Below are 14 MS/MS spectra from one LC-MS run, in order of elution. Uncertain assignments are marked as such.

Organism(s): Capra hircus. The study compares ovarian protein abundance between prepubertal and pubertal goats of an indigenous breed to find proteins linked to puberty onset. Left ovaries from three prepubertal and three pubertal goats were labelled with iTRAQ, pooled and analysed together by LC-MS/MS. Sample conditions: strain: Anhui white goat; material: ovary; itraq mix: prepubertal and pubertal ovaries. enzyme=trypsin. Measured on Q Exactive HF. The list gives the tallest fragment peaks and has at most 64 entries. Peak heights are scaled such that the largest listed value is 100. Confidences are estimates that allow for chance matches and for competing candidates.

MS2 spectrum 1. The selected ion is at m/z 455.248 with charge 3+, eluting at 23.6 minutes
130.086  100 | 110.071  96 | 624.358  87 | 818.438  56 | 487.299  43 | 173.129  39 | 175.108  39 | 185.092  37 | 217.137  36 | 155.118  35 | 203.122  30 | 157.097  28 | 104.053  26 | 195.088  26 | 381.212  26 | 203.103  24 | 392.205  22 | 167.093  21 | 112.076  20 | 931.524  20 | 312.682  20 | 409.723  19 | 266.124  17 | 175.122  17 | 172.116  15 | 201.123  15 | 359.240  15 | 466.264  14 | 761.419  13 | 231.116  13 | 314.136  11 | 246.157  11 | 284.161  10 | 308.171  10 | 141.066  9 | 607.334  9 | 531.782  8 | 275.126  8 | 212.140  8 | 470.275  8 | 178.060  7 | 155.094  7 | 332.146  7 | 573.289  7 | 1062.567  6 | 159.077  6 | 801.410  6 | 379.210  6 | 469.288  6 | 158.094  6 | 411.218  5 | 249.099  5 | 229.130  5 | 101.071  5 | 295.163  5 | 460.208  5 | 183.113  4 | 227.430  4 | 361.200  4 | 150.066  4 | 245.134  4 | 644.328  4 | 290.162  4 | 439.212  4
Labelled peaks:
mz,ion
175.122,y1
246.157,y2
359.240,y3
487.299,y4
624.358,y5
312.682,y5^2
761.419,y6
381.212,y6^2
818.438,y7
409.723,y7^2
931.524,y8
466.264,y8^2
1062.567,y9
531.782,y9^2
203.103,b2
158.094,y1-NH3
229.130,y2-NH3
469.288,y4-H2O
470.275,y4-NH3
607.334,y5-NH3
801.410,y7-NH3
185.092,b2-H2O
284.161,b3-H2O
175.108,a2
167.093,internal-GH-CO
173.129,internal-TV-CO
183.113,internal-TV-H2O
195.088,internal-GH
201.123,internal-TV
203.122,internal-VM-CO
217.137,internal-MI-CO
231.116,internal-VM
245.134,internal-MI
266.124,internal-HQ
275.126,internal-HH
308.171,internal-IGH
332.146,internal-GHH
379.210,internal-HQL
439.212,internal-MIGH
460.208,internal-GHHQ
101.071,imm. Q
104.053,imm. M
110.071,imm. H
Peptide matches:
#1 TTVMIGHHQLAR, probability 99%
Calculated monoisotopic mass: 1362.7190 Da
Matched intensity: 74%
Backbone bonds with an ion: 10 of 11

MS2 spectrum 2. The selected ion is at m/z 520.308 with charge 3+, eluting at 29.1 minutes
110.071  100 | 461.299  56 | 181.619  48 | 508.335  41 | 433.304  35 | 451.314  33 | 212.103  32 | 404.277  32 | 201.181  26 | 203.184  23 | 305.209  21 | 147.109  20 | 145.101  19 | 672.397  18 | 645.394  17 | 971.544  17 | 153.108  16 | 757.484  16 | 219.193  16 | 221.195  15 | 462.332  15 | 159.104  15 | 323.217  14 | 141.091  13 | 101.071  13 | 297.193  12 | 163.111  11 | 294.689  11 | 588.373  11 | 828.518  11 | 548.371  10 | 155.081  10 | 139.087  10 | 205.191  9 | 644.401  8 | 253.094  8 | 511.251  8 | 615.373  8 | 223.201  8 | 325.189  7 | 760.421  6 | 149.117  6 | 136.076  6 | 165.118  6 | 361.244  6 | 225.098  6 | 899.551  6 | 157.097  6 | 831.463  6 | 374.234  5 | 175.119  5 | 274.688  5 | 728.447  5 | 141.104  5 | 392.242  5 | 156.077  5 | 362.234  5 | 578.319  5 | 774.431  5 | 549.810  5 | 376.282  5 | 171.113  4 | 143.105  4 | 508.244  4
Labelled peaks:
mz,ion
451.314,y1
588.373,y2
294.689,y2^2
760.421,y3
831.463,y4
578.319,y8^2
404.277,b1
615.373,b4
728.447,b5
971.544,b7
433.304,y1-H2O
376.282,a1
212.103,internal-PGG
110.071,imm. H
305.209,whole tag
Peptide matches:
#1 (itraq8)-VPGGLAD(cam)HK(itraq8), probability 70%
#2 (itraq8)-VGPGLAD(cam)HK(itraq8), probability 10%
The order of two neighbouring residues is in doubt.

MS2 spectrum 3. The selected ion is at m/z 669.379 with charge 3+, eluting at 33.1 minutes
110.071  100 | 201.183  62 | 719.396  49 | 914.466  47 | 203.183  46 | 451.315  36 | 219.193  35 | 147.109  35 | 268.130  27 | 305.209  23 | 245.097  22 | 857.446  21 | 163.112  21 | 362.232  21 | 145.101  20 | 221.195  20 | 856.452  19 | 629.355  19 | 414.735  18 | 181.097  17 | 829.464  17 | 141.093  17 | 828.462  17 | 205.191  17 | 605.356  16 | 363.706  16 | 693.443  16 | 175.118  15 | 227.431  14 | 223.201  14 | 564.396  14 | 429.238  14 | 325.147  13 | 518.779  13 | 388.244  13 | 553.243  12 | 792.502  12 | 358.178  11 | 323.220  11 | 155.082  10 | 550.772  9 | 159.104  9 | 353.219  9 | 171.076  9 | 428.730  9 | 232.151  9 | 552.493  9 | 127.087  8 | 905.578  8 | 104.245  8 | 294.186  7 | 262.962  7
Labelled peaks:
mz,ion
451.315,y1
564.396,y2
693.443,y3
792.502,y4
905.578,y5
605.356,b3
719.396,b4
856.452,b5
428.730,b5^2
550.772,b7^2
388.244,y4-NH3^2
828.462,a5
358.178,internal-PM(ox)L
110.071,imm. H
305.209,whole tag
829.464,a5 13C
Peptide matches:
#1 (itraq8)-TAQNHPM(ox)LVELK(itraq8) at M+1, probability 80%
#2 (itraq8)-TAQNHP(ox)MLVELK(itraq8) at M+1, probability 20%
Same sequence; the site is what is uncertain.
Source protein: U6 snRNA-associated Sm-like protein LSm4 (LSM4, A0A452E616)

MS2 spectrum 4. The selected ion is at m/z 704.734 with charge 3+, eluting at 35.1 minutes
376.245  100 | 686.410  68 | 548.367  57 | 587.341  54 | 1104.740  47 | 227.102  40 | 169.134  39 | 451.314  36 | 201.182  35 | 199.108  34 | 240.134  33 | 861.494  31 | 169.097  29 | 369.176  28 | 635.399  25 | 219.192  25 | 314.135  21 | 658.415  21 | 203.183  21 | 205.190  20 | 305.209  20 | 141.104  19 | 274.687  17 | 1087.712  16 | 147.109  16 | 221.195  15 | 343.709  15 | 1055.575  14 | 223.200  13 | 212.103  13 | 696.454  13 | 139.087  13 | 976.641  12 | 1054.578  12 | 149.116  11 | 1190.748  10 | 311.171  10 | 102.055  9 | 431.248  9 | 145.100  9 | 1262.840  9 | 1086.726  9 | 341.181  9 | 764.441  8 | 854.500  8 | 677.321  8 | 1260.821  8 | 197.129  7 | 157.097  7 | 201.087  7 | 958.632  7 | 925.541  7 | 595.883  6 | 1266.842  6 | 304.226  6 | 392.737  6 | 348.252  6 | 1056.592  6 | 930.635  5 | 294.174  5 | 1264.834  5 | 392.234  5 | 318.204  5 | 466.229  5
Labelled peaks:
mz,ion
451.314,y1
548.367,y2
274.687,y2^2
635.399,y3
318.204,y3^2
764.441,y4
861.494,y5
431.248,y5^2
376.245,b1
587.341,b3
686.410,b4
854.500,b6
925.541,b7
1054.578,b8
348.252,a1
658.415,a4
240.134,internal-PAA
311.171,internal-PNV
314.135,internal-PES
369.176,internal-PAAE
466.229,internal-PAAEP
102.055,imm. E
305.209,whole tag
1055.575,b8 13C
Peptide matches:
#1 (itraq8)-APNVPAAEPVPESPK(itraq8) at M+1, probability 99%
Calculated monoisotopic mass: 2110.1884 Da
Matched intensity: 51%
Backbone bonds with an ion: 11 of 14

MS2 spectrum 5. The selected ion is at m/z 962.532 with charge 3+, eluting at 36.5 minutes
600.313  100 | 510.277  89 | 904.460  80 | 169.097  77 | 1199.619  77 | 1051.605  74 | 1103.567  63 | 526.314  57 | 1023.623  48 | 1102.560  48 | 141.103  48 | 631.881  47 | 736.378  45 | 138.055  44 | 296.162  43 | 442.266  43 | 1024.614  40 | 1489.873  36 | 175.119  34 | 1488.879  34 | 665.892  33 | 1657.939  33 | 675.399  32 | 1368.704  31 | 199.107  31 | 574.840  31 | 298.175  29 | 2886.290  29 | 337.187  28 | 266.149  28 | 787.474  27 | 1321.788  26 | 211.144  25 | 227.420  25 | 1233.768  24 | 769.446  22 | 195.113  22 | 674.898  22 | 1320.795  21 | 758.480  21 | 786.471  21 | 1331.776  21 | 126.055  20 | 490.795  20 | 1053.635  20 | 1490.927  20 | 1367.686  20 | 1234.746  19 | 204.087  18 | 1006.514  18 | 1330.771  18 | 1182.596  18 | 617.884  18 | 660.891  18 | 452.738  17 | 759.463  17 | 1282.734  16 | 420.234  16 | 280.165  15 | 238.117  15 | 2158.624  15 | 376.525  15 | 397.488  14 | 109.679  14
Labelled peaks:
mz,ion
175.119,y1
510.277,y4
736.378,y6
904.460,y8
452.738,y8^2
1102.560,y10
1199.619,y11
600.313,y11^2
1367.686,y13
420.234,b1
786.471,b4
442.266,b5^2
490.795,b6^2
1051.605,b7
526.314,b7^2
574.840,b8^2
674.898,b10^2
1182.596,y11-NH3
280.165,b2-NH3^2
769.446,b4-NH3
1330.771,b10-H2O
1331.776,b10-NH3
665.892,b10-H2O^2
758.480,a4
1023.623,a7
141.103,internal-PA-CO
169.097,internal-PA
195.113,internal-PP
199.107,internal-PT
211.144,internal-PL
266.149,internal-PPA
296.162,internal-PPT
298.175,internal-PLS
337.187,internal-PAPA
675.399,b10^2 13C
787.474,b4 13C
1103.567,y10 13C
Peptide matches:
#1 (itraq8)-DRPLPPAPLSPAPAPPTPAPEPHTR at M+2, probability 99%
Calculated monoisotopic mass: 2882.5710 Da
Matched intensity: 69%
Backbone bonds with an ion: 14 of 24

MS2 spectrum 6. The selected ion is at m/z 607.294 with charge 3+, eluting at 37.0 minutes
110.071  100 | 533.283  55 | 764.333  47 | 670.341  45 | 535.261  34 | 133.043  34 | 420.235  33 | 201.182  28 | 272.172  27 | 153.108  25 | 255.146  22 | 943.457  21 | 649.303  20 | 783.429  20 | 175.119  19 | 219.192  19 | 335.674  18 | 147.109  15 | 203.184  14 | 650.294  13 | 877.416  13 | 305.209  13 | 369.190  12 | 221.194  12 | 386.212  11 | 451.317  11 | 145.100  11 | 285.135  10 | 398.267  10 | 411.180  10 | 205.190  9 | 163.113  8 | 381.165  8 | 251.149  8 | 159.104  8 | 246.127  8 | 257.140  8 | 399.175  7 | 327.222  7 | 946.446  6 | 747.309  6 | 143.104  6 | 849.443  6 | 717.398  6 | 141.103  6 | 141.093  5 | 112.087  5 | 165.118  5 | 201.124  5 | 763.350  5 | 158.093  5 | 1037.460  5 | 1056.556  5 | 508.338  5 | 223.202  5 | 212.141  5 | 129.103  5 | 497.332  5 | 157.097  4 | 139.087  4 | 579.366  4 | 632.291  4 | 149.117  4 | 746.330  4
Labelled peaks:
mz,ion
175.119,y1
272.172,y2
386.212,y3
533.283,y4
670.341,y5
335.674,y5^2
783.429,y6
943.457,y7
1056.556,y8
420.235,b1
535.261,b2
650.294,b3
764.333,b4
877.416,b5
1037.460,b6
158.093,y1-NH3
255.146,y2-NH3
369.190,y3-NH3
632.291,b3-H2O
746.330,b4-H2O
747.309,b4-NH3
251.149,internal-LH
257.140,internal-HF-CO
285.135,internal-HF
399.175,internal-HFN
411.180,internal-C(cam)LH
110.071,imm. H
112.087,imm. R-NH3
133.043,imm. C(cam)
Peptide matches:
#1 (itraq8)-DDN(deam)NLC(cam)LHFNPR, probability 60%
#2 (itraq8)-DDNN(deam)LC(cam)LHFNPR, probability 35%
Same sequence; the site is what is uncertain.

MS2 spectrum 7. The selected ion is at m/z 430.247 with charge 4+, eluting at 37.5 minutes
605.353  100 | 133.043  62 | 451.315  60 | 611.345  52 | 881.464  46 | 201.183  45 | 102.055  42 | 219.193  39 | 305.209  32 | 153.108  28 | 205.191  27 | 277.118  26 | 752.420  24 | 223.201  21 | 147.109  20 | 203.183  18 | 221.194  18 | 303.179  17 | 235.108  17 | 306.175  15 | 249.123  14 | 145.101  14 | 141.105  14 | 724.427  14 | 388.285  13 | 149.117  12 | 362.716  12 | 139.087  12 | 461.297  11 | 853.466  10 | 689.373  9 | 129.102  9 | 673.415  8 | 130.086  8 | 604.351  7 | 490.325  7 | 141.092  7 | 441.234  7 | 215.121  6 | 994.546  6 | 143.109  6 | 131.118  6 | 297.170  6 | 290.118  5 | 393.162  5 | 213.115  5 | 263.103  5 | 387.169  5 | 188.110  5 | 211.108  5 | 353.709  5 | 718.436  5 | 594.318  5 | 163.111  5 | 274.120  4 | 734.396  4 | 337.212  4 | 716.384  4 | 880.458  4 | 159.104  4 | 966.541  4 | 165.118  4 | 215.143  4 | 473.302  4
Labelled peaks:
mz,ion
451.315,y1
611.345,y2
306.175,y2^2
724.427,y3
362.716,y3^2
490.325,b2
605.353,b3
303.179,b3^2
752.420,b4
881.464,b5
441.234,b5^2
994.546,b6
594.318,y2-NH3
473.302,b2-NH3
853.466,a5
102.055,imm. E
133.043,imm. C(cam)
305.209,whole tag
Peptide matches:
#1 K(itraq8)GDFELLC(cam)K(itraq8), probability 55%
#2 (itraq8)-KGDFELLC(cam)K(itraq8), probability 40%
Same sequence; the site is what is uncertain.

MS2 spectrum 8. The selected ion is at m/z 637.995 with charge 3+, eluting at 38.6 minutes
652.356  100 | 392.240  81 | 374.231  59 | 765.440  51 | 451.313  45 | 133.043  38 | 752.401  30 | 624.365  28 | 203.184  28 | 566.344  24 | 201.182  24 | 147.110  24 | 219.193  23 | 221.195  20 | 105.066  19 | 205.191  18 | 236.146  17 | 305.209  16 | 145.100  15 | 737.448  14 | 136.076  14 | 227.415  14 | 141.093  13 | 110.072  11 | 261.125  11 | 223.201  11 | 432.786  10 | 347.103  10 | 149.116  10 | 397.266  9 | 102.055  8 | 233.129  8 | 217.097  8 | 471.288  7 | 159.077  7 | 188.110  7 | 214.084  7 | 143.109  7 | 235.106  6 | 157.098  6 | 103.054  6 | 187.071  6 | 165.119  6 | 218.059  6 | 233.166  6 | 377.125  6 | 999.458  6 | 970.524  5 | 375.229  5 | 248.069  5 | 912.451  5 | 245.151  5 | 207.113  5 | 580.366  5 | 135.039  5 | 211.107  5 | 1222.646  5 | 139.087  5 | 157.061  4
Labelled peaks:
mz,ion
451.313,y1
566.344,y2
752.401,y4
912.451,y5
999.458,y6
392.240,b1
652.356,b3
765.440,b4
471.288,b2-H2O
624.365,a3
737.448,a4
187.071,internal-GE
217.097,internal-FS-H2O
218.059,internal-C(cam)G
235.106,internal-FS
248.069,internal-SC(cam)
102.055,imm. E
133.043,imm. C(cam)
136.076,imm. Y
305.209,whole tag
Peptide matches:
#1 (itraq8)-SPYLFSC(cam)GEDK(itraq8) at M+1, probability 99%
Calculated monoisotopic mass: 1909.9705 Da
Matched intensity: 52%
Backbone bonds with an ion: 8 of 10

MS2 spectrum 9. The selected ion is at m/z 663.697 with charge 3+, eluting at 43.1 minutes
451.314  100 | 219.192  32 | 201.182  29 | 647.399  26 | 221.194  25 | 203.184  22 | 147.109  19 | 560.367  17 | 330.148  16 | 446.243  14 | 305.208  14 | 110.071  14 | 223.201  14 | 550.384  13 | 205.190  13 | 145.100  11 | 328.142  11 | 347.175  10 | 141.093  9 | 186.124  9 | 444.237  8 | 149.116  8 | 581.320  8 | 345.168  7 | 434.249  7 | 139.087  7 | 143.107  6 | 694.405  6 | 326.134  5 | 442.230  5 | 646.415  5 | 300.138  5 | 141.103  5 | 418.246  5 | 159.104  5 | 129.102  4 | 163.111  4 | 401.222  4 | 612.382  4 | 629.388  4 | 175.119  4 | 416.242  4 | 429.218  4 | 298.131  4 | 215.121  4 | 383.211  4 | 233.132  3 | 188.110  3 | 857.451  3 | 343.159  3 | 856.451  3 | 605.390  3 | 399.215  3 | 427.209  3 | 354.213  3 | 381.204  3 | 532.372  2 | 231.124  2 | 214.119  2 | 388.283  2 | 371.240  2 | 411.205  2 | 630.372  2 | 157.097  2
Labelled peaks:
mz,ion
175.119,y1
371.240,y3
186.124,y3^2
612.382,y5
856.451,y7
434.249,b1
581.320,b2
694.405,b3
354.213,y3-NH3
110.071,imm. H
857.451,y7 13C
Peptide matches:
#1 (itraq8)-EFLLTSHEDLQPVR at M+1, probability 65%

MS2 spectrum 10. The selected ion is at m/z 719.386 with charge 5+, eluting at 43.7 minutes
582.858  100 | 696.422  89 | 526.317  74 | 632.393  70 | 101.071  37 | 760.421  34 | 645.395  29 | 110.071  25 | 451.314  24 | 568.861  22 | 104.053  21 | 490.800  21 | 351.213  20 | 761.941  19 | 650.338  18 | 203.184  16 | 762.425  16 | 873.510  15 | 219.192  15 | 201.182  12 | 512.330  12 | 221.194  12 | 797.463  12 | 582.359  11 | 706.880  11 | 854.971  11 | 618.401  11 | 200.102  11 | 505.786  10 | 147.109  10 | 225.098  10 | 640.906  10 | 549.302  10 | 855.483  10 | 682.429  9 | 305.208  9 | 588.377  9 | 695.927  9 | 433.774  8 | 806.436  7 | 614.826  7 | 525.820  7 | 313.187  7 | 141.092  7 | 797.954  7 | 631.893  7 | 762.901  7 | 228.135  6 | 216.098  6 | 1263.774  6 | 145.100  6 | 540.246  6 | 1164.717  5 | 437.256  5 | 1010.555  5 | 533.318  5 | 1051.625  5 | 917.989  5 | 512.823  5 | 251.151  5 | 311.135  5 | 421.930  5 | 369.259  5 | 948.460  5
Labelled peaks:
mz,ion
451.314,y1
588.377,y2
645.395,y3
760.421,y4
873.510,y5
437.256,y5^2
1010.555,y6
505.786,y6^2
549.302,y7^2
614.826,y8^2
650.338,y9^2
706.880,y10^2
806.436,y12^2
369.259,b1^2
433.774,b2^2
490.800,b3^2
1051.625,b4
526.317,b4^2
1164.717,b5
582.858,b5^2
1263.774,b6
632.393,b6^2
696.422,b7^2
761.941,b8^2
797.463,b9^2
854.971,b10^2
917.989,b12-H2O^2
200.102,internal-QA
216.098,internal-SQ
225.098,internal-SH
228.135,internal-VQ
251.151,internal-HL
313.187,internal-AQL
101.071,imm. Q
104.053,imm. M
110.071,imm. H
Peptide matches:
#1 (itraq8)-K(itraq8)ENALVQMADGSQAQLAMSHLN(deam)GHK(itraq8) at M+1, probability 90%
Calculated monoisotopic mass: 3590.9065 Da
Matched intensity: 73%
Backbone bonds with an ion: 21 of 24
Source protein: Polypyrimidine tract-binding protein 1 (PTBP1, A0A8C2S7S1)

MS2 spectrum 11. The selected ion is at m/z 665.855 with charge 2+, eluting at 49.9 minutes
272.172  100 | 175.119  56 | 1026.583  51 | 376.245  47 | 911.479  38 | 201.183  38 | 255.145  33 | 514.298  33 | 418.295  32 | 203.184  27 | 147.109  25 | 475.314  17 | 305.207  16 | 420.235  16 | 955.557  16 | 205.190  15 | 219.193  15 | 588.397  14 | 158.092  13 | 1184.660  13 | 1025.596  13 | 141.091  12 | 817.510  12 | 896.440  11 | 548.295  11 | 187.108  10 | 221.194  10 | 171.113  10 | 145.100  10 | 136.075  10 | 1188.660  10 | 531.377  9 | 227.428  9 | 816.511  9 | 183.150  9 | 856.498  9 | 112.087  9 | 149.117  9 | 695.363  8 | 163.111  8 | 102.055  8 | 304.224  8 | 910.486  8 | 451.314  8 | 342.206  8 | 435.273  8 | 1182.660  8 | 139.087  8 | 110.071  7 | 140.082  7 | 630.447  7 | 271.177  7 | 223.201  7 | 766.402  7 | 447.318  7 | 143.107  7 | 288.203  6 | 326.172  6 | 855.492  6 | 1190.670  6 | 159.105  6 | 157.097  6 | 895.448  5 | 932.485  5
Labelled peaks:
mz,ion
175.119,y1
288.203,y2
435.273,y3
910.486,y8
420.235,b1
548.295,b3
695.363,b4
766.402,b5
895.448,b6
158.092,y1-NH3
271.177,y2-NH3
102.055,imm. E
112.087,imm. R-NH3
Peptide matches:
#1 (itraq8)-DGAFAEFLR at M+1, probability 90%
Calculated monoisotopic mass: 1328.7032 Da
Matched intensity: 17%
Backbone bonds with an ion: 7 of 8
Source protein: Multidrug resistance-associated protein 1 (ABCC1, A0A452E5D1)

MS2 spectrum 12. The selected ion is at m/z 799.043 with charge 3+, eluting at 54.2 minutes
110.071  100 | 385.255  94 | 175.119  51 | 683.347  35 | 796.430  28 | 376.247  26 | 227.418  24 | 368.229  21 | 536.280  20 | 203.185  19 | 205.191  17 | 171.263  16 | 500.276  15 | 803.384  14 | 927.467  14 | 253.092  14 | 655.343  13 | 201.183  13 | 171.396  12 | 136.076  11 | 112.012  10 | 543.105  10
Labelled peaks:
mz,ion
175.119,y1
385.255,y3
500.276,y4
376.247,b1
536.280,b2
683.347,b3
796.430,b4
927.467,b5
368.229,y3-NH3
253.092,internal-HN(deam)
110.071,imm. H
Peptide matches:
#1 (itraq8)-AC(cam)FLMAHN(deam)GWVMGDDPLR, probability 85%
Calculated monoisotopic mass: 2394.1226 Da
Matched intensity: 72%
Backbone bonds with an ion: 8 of 17
Source protein: Glycogen debranching enzyme (AGL, A0A452FWP3)

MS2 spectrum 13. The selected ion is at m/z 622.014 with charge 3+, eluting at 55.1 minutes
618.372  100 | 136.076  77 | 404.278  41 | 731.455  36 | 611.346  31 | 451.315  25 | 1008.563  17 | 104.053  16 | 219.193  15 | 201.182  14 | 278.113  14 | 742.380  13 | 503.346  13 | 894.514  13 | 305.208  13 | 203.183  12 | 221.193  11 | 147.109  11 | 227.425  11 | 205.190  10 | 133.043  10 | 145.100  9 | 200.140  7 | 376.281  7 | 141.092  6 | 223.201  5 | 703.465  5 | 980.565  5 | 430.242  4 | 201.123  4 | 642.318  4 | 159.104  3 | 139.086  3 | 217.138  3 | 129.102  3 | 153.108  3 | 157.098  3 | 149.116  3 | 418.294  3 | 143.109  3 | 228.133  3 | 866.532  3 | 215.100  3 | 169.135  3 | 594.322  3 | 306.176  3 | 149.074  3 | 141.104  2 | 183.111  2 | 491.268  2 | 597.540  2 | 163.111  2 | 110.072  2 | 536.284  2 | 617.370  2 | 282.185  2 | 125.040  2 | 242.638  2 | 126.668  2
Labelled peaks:
mz,ion
451.315,y1
611.346,y2
306.176,y2^2
742.380,y3
404.278,b1
503.346,b2
618.372,b3
731.455,b4
894.514,b5
1008.563,b6
594.322,y2-NH3
376.281,a1
703.465,a4
980.565,a6
200.140,internal-NL-CO
215.100,internal-VD
228.133,internal-NL
278.113,internal-YN
104.053,imm. M
133.043,imm. C(cam)
136.076,imm. Y
305.208,whole tag
Peptide matches:
#1 (itraq8)-VVDIYNLMC(cam)K(itraq8) at M+1, probability 99%
Calculated monoisotopic mass: 1862.0255 Da
Matched intensity: 71%
Backbone bonds with an ion: 9 of 9

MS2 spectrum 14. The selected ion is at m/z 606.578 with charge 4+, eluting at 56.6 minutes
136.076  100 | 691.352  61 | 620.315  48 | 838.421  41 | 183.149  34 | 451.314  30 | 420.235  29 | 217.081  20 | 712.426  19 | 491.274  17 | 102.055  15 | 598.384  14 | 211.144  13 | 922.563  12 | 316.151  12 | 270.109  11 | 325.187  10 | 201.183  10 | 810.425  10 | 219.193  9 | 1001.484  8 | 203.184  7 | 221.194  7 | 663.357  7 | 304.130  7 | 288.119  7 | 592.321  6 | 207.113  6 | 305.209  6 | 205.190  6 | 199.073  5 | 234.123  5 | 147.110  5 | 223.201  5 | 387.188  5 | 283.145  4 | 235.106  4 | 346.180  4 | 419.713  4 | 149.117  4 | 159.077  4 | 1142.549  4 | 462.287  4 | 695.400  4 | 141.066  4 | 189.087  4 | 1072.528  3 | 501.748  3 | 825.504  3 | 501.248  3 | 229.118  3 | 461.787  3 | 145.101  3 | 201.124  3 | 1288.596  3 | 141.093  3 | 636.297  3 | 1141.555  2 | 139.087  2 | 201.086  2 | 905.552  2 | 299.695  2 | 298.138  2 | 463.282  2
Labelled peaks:
mz,ion
451.314,y1
598.384,y2
299.695,y2^2
712.426,y3
825.504,y4
922.563,y5
461.787,y5^2
420.235,b1
491.274,b2
620.315,b3
691.352,b4
838.421,b5
1001.484,b6
1072.528,b7
1288.596,b9
695.400,y3-NH3
463.282,a2
592.321,a3
663.357,a4
810.425,a5
141.066,internal-AS-H2O
159.077,internal-AS
183.149,internal-LP-CO
189.087,internal-SE-CO
201.086,internal-AE
201.124,internal-EV-CO
207.113,internal-YA-CO
211.144,internal-LP
217.081,internal-SE
229.118,internal-EV
235.106,internal-YA
270.109,internal-ASE-H2O
288.119,internal-ASE
298.138,internal-SEV-H2O
316.151,internal-SEV
325.187,internal-PIN
387.188,internal-ASEV
102.055,imm. E
136.076,imm. Y
305.209,whole tag
462.287,y5^2 13C
Peptide matches:
#1 (itraq8)-DAEAFYASEVLPINFK(itraq8) at M+1, probability 99%
Calculated monoisotopic mass: 2421.3041 Da
Matched intensity: 84%
Backbone bonds with an ion: 13 of 15